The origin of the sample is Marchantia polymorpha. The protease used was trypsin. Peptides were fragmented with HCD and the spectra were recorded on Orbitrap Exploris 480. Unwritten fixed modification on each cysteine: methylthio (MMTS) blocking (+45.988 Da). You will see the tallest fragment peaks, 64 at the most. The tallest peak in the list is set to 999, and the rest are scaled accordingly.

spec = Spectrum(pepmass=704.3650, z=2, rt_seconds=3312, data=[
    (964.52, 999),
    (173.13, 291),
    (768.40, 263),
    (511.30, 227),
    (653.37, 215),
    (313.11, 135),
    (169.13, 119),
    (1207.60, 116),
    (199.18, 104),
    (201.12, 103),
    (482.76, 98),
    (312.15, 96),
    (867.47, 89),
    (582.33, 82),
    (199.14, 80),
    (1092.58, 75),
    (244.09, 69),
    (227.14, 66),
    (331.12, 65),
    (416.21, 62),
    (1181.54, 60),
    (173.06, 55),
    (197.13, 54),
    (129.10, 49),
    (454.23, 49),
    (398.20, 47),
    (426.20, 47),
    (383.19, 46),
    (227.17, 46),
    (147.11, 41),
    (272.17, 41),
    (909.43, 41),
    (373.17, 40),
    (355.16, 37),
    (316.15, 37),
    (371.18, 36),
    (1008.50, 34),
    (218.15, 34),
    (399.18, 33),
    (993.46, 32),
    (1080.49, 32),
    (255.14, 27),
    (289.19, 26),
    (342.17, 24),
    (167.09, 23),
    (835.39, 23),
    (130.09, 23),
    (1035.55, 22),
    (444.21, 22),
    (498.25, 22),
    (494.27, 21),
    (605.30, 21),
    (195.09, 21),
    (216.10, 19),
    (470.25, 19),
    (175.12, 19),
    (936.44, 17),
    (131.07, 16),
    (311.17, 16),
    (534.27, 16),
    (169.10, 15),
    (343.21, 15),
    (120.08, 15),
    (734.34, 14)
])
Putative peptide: SIDGAPVDAAPAAPR
Match probability: 99%
Modified residues: none | Formula: C60H98N18O21 | Theoretical neutral mass: 1406.7154 Da | Precursor error: +0.0 ppm | Measured neutral mass: 1406.715 Da | Peptide ends: one end was not made by the enzyme
Assignments: 175.12: y1 +R | 272.17: y2 +P | 343.21: y3 +A | 511.30: y5 +PA | 582.33: y6 +A | 653.37: y7 +A | 768.40: y8 +D | 867.47: y9 +V | 964.52: y10 +P | 482.76: y10^2 | 1035.55: y11 +A | 1092.58: y12 +G | 1207.60: y13 +D | 201.12: b2 +SI | 316.15: b3 +D | 373.17: b4 +G | 444.21: b5 +A | 255.14: y2-NH3 | 494.27: y5-NH3 | 355.16: b4-H2O | 426.20: b5-H2O | 173.13: a2 | 416.21: a5 | 169.10: int AP | 169.13: int PV-CO | 173.06: int DG | 197.13: int PV | 244.09: int DGA | 311.17: int AAPA | 312.15: int PVD | 383.19: int APVD | 454.23: int PVDAA